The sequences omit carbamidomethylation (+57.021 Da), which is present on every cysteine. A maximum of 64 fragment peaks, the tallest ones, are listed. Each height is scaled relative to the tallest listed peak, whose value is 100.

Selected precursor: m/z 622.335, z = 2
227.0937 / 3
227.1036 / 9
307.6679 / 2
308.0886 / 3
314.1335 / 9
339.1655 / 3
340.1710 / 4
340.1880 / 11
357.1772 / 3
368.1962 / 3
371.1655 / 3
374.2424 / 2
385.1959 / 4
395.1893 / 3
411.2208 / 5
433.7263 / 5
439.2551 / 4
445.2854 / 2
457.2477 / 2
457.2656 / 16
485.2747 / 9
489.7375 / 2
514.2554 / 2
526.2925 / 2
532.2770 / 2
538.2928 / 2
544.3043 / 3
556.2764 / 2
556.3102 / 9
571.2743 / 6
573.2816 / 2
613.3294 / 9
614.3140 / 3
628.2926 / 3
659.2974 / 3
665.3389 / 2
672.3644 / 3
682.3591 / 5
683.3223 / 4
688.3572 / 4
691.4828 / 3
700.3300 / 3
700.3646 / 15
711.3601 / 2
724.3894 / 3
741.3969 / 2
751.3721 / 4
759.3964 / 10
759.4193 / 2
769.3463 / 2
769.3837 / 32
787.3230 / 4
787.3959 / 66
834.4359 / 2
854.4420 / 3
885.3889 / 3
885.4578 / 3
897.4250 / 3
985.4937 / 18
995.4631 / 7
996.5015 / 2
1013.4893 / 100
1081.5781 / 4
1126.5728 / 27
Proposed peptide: KQEVAGSSPELV [99%]
Modified residues: none; Share of listed intensity explained: 78%; Bonds covered: 7 of 11; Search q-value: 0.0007; Precursor neutral mass: 1242.655 Da; Cleavage: one end was not made by the enzyme
Marked peaks: internal PE (227.1036); internal SPE (314.1335); internal QEV-H2O (339.1655); internal PEL (340.1880); internal QEV (357.1772); b3-H2O (368.1962); b8-H2O++ (385.1959); b9-H2O++ (433.7263); y4-H2O (439.2551); y4 (457.2656); b4 (485.2747); y5-H2O (526.2925); b5-H2O (538.2928); y5 (544.3043); b5 (556.3102); b6 (613.3294); a7 (672.3644); b7-H2O (682.3591); y7 (688.3572); b7 (700.3646); y8 (759.3964); b8-H2O (769.3837); b8 (787.3959); a10 (985.4937); b10-H2O (995.4631); b10 (1013.4893); b11 (1126.5728)

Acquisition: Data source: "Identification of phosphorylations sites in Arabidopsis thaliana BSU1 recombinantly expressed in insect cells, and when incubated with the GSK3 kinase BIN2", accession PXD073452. Species of origin: Arabidopsis thaliana. Cleaved with chymotrypsin.